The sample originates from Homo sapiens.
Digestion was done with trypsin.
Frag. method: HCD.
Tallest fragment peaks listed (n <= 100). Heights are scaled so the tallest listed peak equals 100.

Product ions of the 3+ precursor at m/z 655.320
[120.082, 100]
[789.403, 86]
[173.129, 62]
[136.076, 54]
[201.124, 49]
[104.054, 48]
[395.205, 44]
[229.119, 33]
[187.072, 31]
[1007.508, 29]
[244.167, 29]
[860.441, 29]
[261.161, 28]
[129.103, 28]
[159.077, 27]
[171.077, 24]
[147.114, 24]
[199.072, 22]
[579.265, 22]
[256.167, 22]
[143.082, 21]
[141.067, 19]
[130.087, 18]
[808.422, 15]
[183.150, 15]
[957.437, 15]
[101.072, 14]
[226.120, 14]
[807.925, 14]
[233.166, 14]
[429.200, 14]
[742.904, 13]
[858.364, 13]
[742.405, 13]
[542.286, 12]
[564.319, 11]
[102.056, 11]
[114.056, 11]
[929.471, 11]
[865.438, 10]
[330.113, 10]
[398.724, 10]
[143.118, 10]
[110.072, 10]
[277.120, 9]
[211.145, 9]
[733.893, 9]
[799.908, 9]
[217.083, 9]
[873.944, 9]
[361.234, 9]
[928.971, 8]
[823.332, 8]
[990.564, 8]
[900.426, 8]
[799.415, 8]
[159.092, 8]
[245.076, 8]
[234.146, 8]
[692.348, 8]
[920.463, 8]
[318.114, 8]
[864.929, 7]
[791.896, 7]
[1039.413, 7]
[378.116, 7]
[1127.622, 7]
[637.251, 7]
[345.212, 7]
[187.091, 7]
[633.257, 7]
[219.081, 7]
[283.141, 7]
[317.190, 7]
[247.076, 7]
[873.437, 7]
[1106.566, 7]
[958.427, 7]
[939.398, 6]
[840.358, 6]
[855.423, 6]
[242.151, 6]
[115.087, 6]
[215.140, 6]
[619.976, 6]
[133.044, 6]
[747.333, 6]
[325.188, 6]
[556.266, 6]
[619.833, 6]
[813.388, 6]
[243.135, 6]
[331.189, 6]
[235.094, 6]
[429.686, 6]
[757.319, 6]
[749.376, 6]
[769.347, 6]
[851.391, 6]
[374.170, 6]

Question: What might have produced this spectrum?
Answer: TVMDEGPQVFAPLSEESK
Estimated probability: 99%
Other contenders: none close

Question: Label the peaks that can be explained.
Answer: 101.07 [imm Q], 102.06 [imm E], 104.05 [imm M], 120.08 [imm F], 129.10 [y1-H2O], 130.09 [y1-NH3], 147.11 [y1], 173.13 [a2], 201.12 [b2], 234.15 [y2], 283.14 [GPQ internal], 325.19 [PQV internal], 395.21 [y7(2+)], 556.27 [PLSEE internal], 579.27 [y5], 633.26 [b6], 692.35 [y6], 789.40 [y7], 840.36 [b8-H2O], 858.36 [b8], 860.44 [y8], 957.44 [b9], 1007.51 [y9], 1106.57 [y10]

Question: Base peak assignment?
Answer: The identity of the m/z 120.082 peak is imm F: the immonium ion of phenylalanine.

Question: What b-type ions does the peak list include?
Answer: b2, b6, b8 and b9.